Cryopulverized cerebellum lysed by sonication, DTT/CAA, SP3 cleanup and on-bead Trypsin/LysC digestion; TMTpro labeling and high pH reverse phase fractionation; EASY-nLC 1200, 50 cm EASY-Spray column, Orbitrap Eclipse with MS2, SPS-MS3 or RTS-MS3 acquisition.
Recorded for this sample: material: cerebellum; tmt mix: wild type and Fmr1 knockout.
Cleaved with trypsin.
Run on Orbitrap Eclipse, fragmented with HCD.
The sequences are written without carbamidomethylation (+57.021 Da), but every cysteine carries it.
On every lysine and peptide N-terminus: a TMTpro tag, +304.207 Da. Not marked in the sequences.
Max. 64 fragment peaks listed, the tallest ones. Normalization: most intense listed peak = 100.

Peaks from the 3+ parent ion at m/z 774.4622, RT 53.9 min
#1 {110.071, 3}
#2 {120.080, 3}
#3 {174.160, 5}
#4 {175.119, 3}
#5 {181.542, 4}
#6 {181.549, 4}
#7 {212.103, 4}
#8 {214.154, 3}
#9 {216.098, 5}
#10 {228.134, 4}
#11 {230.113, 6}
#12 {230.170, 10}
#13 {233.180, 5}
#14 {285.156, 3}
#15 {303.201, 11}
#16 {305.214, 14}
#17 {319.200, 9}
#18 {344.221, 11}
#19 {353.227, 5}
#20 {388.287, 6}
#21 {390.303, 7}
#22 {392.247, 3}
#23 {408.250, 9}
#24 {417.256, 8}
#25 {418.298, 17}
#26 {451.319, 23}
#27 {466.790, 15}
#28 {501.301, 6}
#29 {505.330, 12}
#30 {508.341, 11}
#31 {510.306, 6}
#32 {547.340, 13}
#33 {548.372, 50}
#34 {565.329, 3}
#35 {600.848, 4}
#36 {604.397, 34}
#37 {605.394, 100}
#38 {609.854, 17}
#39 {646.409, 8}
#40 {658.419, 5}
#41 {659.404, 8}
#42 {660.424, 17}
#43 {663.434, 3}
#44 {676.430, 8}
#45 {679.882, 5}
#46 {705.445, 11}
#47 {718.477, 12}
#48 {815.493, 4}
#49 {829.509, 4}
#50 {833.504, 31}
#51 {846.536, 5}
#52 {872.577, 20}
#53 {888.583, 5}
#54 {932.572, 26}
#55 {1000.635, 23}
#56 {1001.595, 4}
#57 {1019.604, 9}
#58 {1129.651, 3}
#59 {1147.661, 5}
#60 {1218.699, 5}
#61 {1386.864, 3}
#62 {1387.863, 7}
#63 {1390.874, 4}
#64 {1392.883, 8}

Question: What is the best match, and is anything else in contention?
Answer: SLVTQVSQATGVQLPGK (99%)

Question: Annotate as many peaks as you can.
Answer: 605.394: y3; 604.397: b3; 833.504: b5; 932.572: b6; 451.319: y1; 305.214: tag ion; 718.477: y4; 505.330: b2; 508.341: y2; 705.445: b4; 303.201: y3^2; 1019.604: b7; 230.113: int TQ; 216.098: int SQ; 846.536: y5; 1218.699: b9; 1147.661: b8; 815.493: b5-18; 1001.595: b7-18; 829.509: y5-17; 228.134: int QV; 212.103: int TQ-18; 392.247: b1; 1129.651: b8-18; 285.156: int GVQ